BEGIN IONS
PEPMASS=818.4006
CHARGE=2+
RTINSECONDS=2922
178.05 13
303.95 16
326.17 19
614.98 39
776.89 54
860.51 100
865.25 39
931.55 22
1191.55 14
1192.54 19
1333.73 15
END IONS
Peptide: C[+57.0215]SDGDGLAPPQHLIR (prob. 60%)
Interpreted peaks: {"860.51": "y(7)", "931.55": "y(8)"}

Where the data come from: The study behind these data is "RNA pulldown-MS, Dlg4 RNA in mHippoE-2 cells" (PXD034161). This one is from Mus musculus. Sample details: strain: mHippoE-2; material: hippocampal cell line lysate; extract: RNA pulldown, streptavidin-agarose, biotin elution. The proteins had been digested by trypsin. Recorded on Q Exactive HF.